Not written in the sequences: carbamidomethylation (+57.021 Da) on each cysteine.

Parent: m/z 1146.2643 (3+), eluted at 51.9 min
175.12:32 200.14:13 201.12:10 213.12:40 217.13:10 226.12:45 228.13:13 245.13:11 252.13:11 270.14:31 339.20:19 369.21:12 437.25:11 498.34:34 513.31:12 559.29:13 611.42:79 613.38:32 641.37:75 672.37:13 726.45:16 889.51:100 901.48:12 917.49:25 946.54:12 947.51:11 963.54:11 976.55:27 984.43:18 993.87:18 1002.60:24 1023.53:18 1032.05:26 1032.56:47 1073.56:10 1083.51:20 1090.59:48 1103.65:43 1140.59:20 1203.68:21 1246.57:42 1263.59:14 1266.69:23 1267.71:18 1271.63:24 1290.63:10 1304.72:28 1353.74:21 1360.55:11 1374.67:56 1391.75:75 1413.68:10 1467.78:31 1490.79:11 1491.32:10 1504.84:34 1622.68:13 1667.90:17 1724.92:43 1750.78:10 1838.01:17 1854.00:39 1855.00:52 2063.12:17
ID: NLDDPSRADVYKPQLGYISTLNSYDLPILR
Match probability: 99%
Modified residues: none
Molecular formula: C154H242N40O49
Monoisotopic mass: 3435.7674 Da
Mass error: +1.1 ppm
Bonds covered: 19 of 29
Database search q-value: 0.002
Measured neutral mass: 3435.771 Da
Termini: one end was not made by the enzyme
Residues the ladder does not order: N1-L2, D3-D9, P13-Q14, P27-L29
Identified fragments:
175.12,y1
200.14,a2
201.12,internal IS
226.12,internal PQ
228.13,b2
339.20,internal PQL
498.34,y4
559.29,internal PQLGY
611.42,y5
672.37,internal PQLGYI
726.45,y6
889.51,y7
976.55,y8
984.43,b9
1023.53,b18(2+)
1073.56,y9-NH3
1083.51,b10
1090.59,y9
1140.59,precursor-NH3(3+)
1203.68,y10
1246.57,b11
1304.72,y11
1374.67,b12
1391.75,y12
1413.68,b25(2+)
1504.84,y13
1667.90,y14
1724.92,y15
1838.01,y16
2063.12,y18

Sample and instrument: Source species: Arabidopsis thaliana. The sample: strain: Columbia-0; material: germinating seeds; genotype: wild type; extract: total protein, chloroform/methanol precipitation, tryptic digest. Proteins were cut into peptides with trypsin. These are HCD spectra acquired on Q Exactive HF.